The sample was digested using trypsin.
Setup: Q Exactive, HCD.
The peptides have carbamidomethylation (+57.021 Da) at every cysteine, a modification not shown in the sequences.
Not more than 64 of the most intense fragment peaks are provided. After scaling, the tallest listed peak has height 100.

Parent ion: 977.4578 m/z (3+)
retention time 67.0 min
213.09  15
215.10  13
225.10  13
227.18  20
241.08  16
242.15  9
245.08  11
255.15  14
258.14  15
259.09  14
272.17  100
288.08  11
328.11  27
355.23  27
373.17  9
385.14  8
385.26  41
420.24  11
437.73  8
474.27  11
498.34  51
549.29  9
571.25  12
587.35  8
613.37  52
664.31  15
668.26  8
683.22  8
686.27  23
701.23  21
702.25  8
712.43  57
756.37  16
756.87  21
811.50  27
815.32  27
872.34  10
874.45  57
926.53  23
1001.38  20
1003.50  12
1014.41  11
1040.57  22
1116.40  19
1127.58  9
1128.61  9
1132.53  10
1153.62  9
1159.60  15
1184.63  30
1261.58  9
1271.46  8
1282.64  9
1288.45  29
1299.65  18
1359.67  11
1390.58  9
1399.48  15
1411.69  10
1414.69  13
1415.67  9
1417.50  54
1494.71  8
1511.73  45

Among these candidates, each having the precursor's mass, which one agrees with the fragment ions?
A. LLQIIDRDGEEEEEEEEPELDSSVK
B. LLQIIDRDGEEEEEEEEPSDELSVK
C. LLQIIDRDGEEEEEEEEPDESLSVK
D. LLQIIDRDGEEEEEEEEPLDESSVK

D
b and y ions matched in the spectrum: 11 for A, 10 for B, 10 for C and 13 for D.

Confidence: 99%
Assignments:
* 420.24 = y4
* 549.29 = y5
* 664.31 = y6
* 874.45 = y8
* 437.73 = y8(2+)
* 1003.50 = y9
* 1132.53 = y10
* 1261.58 = y11
* 227.18 = b2
* 355.23 = b3
* 1153.62 = b10
* 1282.64 = b11
* 1411.69 = b12